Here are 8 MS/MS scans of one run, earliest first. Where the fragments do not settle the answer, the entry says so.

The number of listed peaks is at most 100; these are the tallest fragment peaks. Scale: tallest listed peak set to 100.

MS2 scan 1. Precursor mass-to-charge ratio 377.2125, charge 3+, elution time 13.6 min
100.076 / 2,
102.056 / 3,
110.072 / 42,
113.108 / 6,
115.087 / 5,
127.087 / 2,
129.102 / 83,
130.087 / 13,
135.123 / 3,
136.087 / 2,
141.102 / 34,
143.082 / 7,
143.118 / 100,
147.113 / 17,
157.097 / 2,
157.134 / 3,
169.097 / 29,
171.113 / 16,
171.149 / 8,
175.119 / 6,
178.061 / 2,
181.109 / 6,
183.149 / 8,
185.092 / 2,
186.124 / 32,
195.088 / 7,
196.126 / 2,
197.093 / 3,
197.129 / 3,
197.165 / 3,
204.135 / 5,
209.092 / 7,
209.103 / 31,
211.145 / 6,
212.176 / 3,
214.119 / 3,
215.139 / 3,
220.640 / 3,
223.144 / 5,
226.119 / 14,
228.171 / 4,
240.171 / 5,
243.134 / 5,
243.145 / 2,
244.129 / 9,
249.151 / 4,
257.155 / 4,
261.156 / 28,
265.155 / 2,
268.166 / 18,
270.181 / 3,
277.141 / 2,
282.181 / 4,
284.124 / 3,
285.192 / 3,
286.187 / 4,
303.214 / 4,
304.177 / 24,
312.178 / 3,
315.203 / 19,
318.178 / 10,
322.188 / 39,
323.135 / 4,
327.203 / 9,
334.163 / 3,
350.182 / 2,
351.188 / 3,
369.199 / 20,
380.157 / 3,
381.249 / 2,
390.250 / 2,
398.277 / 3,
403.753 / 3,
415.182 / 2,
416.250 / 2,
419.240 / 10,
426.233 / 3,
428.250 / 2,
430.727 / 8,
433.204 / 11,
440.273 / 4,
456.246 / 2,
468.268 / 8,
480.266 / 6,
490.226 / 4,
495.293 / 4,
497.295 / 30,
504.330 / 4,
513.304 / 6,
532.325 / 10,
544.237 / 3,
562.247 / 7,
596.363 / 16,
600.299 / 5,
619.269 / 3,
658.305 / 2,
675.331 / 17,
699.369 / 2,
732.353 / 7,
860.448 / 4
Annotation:
143.118 a2+
129.102 y1-H2O+
261.156 y2+
675.331 y6+
147.113 y1+
171.113 b2+
130.087 y1-NH3+
433.204 y4+
244.129 y2-NH3+
430.727 y7++
562.247 y5+
480.266 y8++
860.448 y7+
426.233 b8-H2O++
544.237 y5-H2O+
398.277 int. VK(cam)L
270.181 b3+
102.056 imm E
415.182 int. LEGD
658.305 y6-NH3+
428.250 int. K(cam)LE
243.145 y2-H2O+
Plausible peptides:
  AVVK(cam)LEGDNK [0.60]
  AVVKLEGD(cam)NK [0.10]
The site of the modification is ambiguous.
Measured neutral mass: 1128.616 Da

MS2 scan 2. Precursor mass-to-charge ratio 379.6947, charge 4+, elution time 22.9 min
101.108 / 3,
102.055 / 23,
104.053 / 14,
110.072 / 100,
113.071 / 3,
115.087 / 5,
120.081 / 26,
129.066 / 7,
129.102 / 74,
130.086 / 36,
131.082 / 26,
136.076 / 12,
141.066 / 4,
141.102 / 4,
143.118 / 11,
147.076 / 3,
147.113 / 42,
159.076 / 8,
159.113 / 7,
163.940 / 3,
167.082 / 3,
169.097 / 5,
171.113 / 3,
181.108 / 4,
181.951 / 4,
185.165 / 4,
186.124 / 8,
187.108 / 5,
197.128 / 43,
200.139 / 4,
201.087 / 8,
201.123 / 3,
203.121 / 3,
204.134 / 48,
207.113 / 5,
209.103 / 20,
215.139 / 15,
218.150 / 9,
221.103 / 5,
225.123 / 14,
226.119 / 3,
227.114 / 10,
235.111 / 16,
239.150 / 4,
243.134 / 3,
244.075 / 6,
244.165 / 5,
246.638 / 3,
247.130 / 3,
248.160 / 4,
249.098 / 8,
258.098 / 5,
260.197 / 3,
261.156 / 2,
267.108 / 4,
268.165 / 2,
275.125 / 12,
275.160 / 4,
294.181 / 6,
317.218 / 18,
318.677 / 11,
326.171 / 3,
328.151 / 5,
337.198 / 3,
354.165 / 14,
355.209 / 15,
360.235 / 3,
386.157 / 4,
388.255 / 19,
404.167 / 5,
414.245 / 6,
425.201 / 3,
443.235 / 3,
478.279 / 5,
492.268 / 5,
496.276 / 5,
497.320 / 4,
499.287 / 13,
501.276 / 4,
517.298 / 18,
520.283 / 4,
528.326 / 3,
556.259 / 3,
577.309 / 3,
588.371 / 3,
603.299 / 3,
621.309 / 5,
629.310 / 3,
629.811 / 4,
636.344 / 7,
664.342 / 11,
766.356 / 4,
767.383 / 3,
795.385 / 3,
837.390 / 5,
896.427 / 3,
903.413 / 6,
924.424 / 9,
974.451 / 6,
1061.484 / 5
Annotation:
110.072 imm H
129.102 y1-H2O+
147.113 y1+
130.086 y1-NH3+
102.055 imm E
355.209 y3+
104.053 imm M
136.076 imm Y
218.150 y2+
159.113 a2+
414.245 int. SAVR
187.108 b2+
492.268 y4+
621.309 y5+
169.097 b2-H2O+
404.167 int. EHH
200.139 y2-H2O+
386.157 int. EHH-H2O
629.811 y10++ M+1
246.638 y4++
629.310 y10++
101.108 imm K
201.123 y2-NH3+
337.198 y3-H2O+
603.299 y5-H2O+
Plausible peptides:
  VSAVRSYMEHHAK via the M+1 peak [0.99]
Modified residues: none
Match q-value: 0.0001
Measured neutral mass: 1514.750 Da (M+1 peak)

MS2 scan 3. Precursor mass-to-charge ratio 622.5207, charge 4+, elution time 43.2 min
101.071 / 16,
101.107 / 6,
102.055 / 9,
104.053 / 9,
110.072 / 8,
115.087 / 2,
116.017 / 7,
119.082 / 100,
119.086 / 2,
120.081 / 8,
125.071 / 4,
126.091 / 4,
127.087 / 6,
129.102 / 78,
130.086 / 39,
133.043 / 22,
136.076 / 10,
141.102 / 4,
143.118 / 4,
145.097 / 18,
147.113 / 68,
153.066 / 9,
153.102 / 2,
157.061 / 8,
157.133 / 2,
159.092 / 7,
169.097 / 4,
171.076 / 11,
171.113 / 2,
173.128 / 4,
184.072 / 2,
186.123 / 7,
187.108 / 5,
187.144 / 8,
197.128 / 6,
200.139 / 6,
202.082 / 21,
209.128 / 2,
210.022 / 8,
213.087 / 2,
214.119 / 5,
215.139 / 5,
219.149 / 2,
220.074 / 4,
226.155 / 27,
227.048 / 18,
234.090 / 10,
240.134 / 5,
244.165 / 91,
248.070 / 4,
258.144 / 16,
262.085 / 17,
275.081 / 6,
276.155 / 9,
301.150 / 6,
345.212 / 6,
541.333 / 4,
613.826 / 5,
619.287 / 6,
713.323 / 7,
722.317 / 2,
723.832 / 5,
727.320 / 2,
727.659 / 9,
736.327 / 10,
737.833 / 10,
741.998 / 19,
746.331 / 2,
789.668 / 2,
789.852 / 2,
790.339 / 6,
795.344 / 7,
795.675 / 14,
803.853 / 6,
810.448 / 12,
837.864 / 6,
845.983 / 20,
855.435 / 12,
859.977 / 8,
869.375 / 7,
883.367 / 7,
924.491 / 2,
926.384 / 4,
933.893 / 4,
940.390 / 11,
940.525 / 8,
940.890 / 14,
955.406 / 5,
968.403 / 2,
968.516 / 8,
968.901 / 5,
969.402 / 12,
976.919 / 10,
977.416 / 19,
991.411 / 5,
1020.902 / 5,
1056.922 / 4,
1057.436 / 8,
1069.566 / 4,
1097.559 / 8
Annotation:
244.165 y2+
129.102 y1-H2O+
147.113 y1+
130.086 y1-NH3+
226.155 y2-H2O+
133.043 imm C(cam)
741.998 y18+++
262.085 b2+
795.675 y19+++ M+1
234.090 a2+
104.053 imm M
102.055 imm E
795.344 y19+++
159.092 imm W
345.212 y3+
803.853 y13-NH3++
619.287 y5+
301.150 int. SNV
101.107 imm K
933.893 b15++
Plausible peptides:
  TC(cam)SNVNWARRSEC(cam)NMC(cam)NTPK via the M+2 peak [0.85]
Modified residues: carbamidomethylation on C2, carbamidomethylation on C13 and carbamidomethylation on C16
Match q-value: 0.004
Measured neutral mass: 2486.054 Da (M+2 peak)

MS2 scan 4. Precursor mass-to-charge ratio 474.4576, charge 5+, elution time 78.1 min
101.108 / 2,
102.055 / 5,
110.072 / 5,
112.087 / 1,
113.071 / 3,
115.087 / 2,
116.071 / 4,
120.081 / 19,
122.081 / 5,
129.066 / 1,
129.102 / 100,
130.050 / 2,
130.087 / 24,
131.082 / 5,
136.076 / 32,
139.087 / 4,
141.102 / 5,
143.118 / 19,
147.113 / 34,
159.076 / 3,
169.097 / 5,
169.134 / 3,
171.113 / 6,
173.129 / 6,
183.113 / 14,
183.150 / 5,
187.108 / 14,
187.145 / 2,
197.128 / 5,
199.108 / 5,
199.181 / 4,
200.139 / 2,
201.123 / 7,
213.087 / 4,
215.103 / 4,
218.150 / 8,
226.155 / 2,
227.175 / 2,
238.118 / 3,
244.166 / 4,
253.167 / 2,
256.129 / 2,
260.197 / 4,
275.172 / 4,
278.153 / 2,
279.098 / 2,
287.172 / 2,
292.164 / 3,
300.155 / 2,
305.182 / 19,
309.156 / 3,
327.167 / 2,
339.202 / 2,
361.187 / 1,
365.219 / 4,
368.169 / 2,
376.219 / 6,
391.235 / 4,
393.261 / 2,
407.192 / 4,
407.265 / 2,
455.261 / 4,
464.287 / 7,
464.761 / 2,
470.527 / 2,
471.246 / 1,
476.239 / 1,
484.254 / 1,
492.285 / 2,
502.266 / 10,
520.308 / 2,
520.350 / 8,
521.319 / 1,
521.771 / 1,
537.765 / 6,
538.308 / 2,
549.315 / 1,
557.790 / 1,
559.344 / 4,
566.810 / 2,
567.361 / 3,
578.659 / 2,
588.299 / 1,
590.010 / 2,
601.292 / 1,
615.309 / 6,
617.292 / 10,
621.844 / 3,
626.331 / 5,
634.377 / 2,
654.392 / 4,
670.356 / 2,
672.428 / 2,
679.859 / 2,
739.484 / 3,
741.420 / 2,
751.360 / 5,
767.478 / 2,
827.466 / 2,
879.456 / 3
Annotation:
129.102 y1-H2O+
147.113 y1+
136.076 imm Y
130.087 y1-NH3+
305.182 y3+
502.266 b4-H2O+
617.292 b5-H2O+
218.150 y2+
201.123 a2+
376.219 y4+
751.360 y7+
102.055 a1+
407.192 int. KYD
391.235 int. VKY
455.261 y5-H2O+
238.118 int. PAS-H2O
879.456 y8+
256.129 int. PAS
339.202 b3-H2O+
492.285 int. SIKY
200.139 y2-H2O+
327.167 int. PASA
101.108 imm K
520.308 y14+++
287.172 y3-H2O+
588.299 y6+
112.087 imm R-NH3
549.315 y15+++
Plausible peptides:
  EVKYDSSLRPLSIKYDPASAK via the M+1 peak [0.90]
Modified residues: none
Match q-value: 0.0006
Measured neutral mass: 2367.252 Da (M+1 peak)

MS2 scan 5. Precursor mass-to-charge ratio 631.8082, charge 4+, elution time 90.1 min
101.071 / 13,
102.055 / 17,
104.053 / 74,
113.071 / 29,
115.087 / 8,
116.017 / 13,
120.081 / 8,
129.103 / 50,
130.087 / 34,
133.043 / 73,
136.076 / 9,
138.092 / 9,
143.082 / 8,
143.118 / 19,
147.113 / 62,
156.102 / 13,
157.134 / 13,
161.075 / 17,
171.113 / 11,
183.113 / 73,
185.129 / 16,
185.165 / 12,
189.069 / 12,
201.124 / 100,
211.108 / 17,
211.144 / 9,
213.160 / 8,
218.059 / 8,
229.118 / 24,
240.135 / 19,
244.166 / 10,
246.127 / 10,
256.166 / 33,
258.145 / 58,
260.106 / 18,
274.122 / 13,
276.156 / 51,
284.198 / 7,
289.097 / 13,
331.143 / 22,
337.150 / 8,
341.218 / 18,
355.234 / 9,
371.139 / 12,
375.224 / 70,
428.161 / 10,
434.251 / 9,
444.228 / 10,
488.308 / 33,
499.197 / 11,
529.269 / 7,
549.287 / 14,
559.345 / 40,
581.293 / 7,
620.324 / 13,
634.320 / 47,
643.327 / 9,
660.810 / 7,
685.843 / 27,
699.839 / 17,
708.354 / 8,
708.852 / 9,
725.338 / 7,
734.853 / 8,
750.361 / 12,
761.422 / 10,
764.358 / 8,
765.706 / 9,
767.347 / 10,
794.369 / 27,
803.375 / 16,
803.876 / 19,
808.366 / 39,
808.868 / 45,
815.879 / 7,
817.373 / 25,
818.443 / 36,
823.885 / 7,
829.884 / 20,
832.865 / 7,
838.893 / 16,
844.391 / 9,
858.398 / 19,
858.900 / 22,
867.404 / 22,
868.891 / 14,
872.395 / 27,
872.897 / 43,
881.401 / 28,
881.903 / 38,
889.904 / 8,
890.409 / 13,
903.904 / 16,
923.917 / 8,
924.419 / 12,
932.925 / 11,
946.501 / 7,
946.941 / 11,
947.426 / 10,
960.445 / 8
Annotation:
201.124 a2+
104.053 imm M
133.043 imm C(cam)
375.224 y3+
147.113 y1+
258.145 y2-H2O+
276.156 y2+
129.103 y1-H2O+
634.320 b12-H2O++
808.868 b15-H2O++ M+1
872.897 b17-H2O++ M+1
559.345 y5+
808.366 b15-H2O++
881.903 b17++ M+1
818.443 y8+
130.087 y1-NH3+
488.308 y4+
256.166 int. AAI
881.401 b17++
872.395 b17-H2O++
817.373 b15++
229.118 b2+
331.143 int. AQM
143.118 int. AV-CO
260.106 int. VC(cam)
211.108 b2-H2O+
102.055 a1+
161.075 int. GM-CO
699.839 b13-H2O++
185.129 int. AI
101.071 imm Q
157.134 int. AI-CO
274.122 int. MAA
289.097 int. C(cam)GA
185.165 int. IV-CO
189.069 int. GM
371.139 b3-H2O+
171.113 int. AV
499.197 b5-H2O+
761.422 y7+
428.161 b4-H2O+
643.327 b12++
708.852 b13++
355.234 int. AAIV
213.160 int. IV
218.059 int. C(cam)G
143.082 int. AA
115.087 int. AA-CO
946.501 y10+
284.198 int. AIV
Plausible peptides:
  EVC(cam)GAVSRRAAQMC(cam)GAGMAAIVEK via the M+2 peak [0.99]
Modified residues: carbamidomethylation on C3 and carbamidomethylation on C14
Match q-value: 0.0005
Measured neutral mass: 2523.204 Da (M+2 peak)

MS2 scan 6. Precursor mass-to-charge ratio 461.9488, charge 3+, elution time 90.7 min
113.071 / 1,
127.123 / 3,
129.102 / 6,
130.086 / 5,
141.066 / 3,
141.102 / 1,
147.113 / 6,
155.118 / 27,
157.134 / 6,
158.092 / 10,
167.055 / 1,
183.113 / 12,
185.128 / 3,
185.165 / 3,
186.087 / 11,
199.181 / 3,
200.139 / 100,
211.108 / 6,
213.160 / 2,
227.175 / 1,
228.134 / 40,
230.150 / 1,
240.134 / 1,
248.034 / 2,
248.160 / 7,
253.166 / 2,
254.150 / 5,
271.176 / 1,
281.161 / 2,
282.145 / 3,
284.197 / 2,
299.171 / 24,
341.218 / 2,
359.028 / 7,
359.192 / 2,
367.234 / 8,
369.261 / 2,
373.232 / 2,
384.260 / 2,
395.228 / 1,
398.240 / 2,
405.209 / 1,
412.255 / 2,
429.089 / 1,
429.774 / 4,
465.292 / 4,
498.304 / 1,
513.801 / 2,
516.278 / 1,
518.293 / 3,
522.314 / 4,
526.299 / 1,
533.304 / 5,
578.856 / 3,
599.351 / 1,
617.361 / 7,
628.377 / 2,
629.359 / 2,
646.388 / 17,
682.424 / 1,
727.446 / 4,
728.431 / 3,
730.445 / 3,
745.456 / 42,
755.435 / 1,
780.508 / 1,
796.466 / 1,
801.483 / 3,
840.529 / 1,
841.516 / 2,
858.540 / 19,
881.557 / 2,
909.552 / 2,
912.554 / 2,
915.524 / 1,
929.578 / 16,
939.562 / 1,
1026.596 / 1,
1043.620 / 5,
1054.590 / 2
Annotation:
200.139 a2+
745.456 y6+
228.134 b2+
299.171 int. LNA
858.540 y7+
646.388 y5+
929.578 y8+
186.087 int. NA
158.092 int. NA-CO
248.160 y2+
129.102 y1-H2O+
157.134 int. AI-CO
147.113 y1+
1043.620 y9+
533.304 y4+
130.086 y1-NH3+
522.314 y9++
465.292 y8++
429.774 y7++
727.446 y6-H2O+
199.181 int. LL-CO
185.165 int. IV-CO
728.431 y6-NH3+
185.128 int. AI
578.856 y10++
373.232 y6++
213.160 int. IV
341.218 b3+
629.359 y5-NH3+
398.240 int. NAIV
369.261 int. VIR
841.516 y7-NH3+
628.377 y5-H2O+
284.197 int. AIV
359.192 y3-H2O+
412.255 int. LLNA
513.801 y9-NH3++
912.554 y8-NH3+
230.150 y2-H2O+
516.278 y4-NH3+
1026.596 y9-NH3+
526.299 b5+
840.529 y7-H2O+
498.304 a5+
227.175 int. LL
Plausible peptides:
  (cam)-GLLNAIVIRETK [0.70]
Measured neutral mass: 1382.825 Da

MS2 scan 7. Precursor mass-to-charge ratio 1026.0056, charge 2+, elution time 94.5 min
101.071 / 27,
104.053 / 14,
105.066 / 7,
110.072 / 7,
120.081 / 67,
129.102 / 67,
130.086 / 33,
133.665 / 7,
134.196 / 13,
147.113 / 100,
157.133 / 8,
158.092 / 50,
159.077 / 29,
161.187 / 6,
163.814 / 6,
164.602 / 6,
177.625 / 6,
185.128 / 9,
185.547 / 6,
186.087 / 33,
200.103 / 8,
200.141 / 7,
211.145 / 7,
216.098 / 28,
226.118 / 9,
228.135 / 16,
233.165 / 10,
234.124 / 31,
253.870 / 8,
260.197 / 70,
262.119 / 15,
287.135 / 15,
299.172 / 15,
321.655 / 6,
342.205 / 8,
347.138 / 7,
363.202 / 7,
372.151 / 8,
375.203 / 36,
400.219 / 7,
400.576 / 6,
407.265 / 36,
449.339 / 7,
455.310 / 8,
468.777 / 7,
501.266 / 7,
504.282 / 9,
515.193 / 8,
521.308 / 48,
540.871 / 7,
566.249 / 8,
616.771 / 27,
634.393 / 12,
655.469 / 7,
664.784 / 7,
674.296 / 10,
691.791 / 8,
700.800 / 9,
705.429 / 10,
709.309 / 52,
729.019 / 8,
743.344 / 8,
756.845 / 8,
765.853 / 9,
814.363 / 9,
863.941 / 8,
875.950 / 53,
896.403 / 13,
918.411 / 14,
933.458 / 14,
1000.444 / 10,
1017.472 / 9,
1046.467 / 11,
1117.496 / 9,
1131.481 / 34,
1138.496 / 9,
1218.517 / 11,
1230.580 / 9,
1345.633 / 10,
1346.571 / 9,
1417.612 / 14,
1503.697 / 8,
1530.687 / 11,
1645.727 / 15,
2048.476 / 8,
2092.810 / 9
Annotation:
147.113 y1+
260.197 y2+
120.081 imm F
129.102 y1-H2O+
875.950 y16++
709.309 b14++
158.092 a2+
521.308 y4+
407.265 y3+
375.203 int. LNF
1131.481 b11+
130.086 y1-NH3+
186.087 b2+
234.124 int. NF-CO
216.098 int. SQ
101.071 imm Q
228.135 int. LN
262.119 int. NF
287.135 int. SQA
299.172 int. ALN
933.458 y17++
1417.612 b14+
104.053 imm M
896.403 b17++
634.393 y5+
1218.517 b12+
1530.687 b15+
705.429 y6+
1000.444 b10+
700.800 b14-NH3++
765.853 b15++
504.282 y4-NH3+
185.128 int. AL
814.363 b16-NH3++
1346.571 b13+
157.133 int. AL-CO
566.249 b11++
200.103 int. AQ
372.151 b4+
756.845 b15-H2O++
664.784 b13-H2O++
400.219 int. SQAL
200.141 int. LN-CO
347.138 int. MSQ
Plausible peptides:
  NAN(deam)AQERSGAMSQALNFIK [0.99]
Modified residues: deamidation on N3
Mass error: +3.1 ppm
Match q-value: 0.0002
Measured neutral mass: 2049.997 Da

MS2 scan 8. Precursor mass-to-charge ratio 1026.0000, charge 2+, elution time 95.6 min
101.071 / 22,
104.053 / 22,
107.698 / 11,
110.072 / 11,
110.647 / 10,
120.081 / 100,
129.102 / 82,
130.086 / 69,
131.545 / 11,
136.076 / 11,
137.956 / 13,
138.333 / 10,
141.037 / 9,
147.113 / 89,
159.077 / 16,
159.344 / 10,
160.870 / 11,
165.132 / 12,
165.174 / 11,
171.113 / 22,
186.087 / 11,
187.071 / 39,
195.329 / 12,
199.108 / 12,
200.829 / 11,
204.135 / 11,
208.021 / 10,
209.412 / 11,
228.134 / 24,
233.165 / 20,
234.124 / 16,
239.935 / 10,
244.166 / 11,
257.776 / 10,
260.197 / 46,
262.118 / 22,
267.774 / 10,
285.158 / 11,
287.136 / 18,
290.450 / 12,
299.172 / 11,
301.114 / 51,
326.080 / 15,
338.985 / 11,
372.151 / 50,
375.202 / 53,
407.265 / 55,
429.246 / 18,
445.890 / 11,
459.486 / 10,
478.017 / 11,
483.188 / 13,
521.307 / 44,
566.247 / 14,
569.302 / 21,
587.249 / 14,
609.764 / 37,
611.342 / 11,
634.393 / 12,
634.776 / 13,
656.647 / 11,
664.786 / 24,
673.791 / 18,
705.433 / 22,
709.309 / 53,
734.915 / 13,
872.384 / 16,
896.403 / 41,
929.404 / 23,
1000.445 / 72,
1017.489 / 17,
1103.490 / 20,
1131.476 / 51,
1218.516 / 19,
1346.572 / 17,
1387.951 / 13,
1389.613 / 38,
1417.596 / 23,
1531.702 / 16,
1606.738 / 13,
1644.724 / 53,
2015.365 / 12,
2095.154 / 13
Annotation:
120.081 imm F
147.113 y1+
129.102 y1-H2O+
1000.445 b10+
130.086 y1-NH3+
407.265 y3+
709.309 b14++
1644.724 b16+
375.202 int. LNF
301.114 b3+
1131.476 b11+
372.151 b4+
260.197 y2+
521.307 y4+
896.403 b17++
187.071 b2+
1389.613 a14+
609.764 b12++
664.786 b13-H2O++
228.134 int. LN
929.404 b9+
1417.596 b14+
262.118 int. NF
705.433 y6+
104.053 imm M
101.071 imm Q
1103.490 a11+
1218.516 b12+
287.136 int. SQA
673.791 b13++
1017.489 precursor-NH3++
1346.572 b13+
234.124 int. NF-CO
872.384 b8+
159.077 a2+
566.247 b11++
483.188 b5-NH3+
634.393 y5+
186.087 int. AN
299.172 int. ALN
Plausible peptides:
  N(deam)ANAQERSGAMSQALNFIK [0.60]
  NAN(deam)AQERSGAMSQALNFIK [0.35]
The site of the modification is ambiguous.
Measured neutral mass: 2049.985 Da

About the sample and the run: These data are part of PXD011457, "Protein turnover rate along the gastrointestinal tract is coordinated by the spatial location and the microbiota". Sample: Mus musculus. Conditions of this sample: fraction: SAX fraction pH 11. The proteins underwent trypsin digestion. Fragmentation mode: HCD.